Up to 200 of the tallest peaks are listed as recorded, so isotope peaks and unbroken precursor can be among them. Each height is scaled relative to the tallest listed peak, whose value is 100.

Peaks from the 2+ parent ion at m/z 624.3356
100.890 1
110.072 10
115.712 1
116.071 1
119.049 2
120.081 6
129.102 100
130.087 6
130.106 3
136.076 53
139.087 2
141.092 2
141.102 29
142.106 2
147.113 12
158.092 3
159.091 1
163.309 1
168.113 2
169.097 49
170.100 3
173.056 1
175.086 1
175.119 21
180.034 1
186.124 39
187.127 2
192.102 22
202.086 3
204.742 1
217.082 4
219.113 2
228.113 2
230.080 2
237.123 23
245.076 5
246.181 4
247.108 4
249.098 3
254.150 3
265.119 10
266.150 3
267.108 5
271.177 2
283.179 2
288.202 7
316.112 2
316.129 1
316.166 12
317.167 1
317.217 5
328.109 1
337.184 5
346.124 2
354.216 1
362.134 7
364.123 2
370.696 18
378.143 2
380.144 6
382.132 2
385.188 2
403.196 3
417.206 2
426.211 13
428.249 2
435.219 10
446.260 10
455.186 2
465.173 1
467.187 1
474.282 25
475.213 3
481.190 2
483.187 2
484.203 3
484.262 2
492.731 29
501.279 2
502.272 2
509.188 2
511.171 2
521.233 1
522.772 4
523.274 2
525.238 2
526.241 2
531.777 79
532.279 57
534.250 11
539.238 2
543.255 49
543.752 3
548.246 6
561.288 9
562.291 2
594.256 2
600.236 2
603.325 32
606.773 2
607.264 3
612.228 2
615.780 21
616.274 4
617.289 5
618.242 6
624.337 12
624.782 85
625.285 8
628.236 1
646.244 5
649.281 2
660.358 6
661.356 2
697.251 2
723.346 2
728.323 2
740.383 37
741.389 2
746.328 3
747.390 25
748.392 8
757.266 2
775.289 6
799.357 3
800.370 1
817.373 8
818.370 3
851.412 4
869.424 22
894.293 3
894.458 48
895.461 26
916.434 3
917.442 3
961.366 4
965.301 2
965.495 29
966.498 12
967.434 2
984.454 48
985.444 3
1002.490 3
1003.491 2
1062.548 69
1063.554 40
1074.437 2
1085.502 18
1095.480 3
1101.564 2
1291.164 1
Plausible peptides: {"GKPAFSVDEAVK": 0.99}
Formula: C56H90N14O18; Calculated mass: 1246.6558 Da; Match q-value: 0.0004; From protein: Succinate--CoA ligase [ADP-forming] subunit beta (sucC, Q2T0U7); Position in protein: 22-33
Peaks accounted for: 147.11 [y1+]; 246.18 [y2+]; 317.22 [y3+]; 446.26 [y4+]; 561.29 [y5+]; 660.36 [y6+]; 747.39 [y7+]; 894.46 [y8+]; 965.50 [y9+]; 1062.55 [y10+]; 531.78 [y10++]; 186.12 [b2+]; 283.18 [b3+]; 354.22 [b4+]; 501.28 [b5+]; 1002.49 [b10+]; 1101.56 [b11+]; 129.10 [y1-H2O+]; 130.09 [y1-NH3+]; 428.25 [y4-H2O+]; 522.77 [y10-H2O++]; 168.11 [b2-H2O+]; 169.10 [b2-NH3+]; 266.15 [b3-NH3+]; 337.18 [b4-NH3+]; 624.34 [precursor++]; 316.11 [DEA internal]; 316.17 [PAF internal]; 403.20 [PAFS internal]; 120.08 [immonium F]; 130.11 [y1-H2O+ iso1]; 170.10 [b2-NH3+ iso1]; 187.13 [b2+ iso1]; 317.17 [PAF internal iso1]; 523.27 [y10-H2O++ iso1]; 532.28 [y10++ iso1]; 562.29 [y5+ iso1]; 661.36 [y6+ iso1]; 748.39 [y7+ iso1]; 895.46 [y8+ iso1]; 966.50 [y9+ iso1]; 1003.49 [b10+ iso1]; 1063.55 [y10+ iso1]

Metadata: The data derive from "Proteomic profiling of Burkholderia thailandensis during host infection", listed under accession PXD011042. Species listed for the study: Homo sapiens and Burkholderia thailandensis. Digestion of the proteins employed trypsin. Spectrometer: Q Exactive.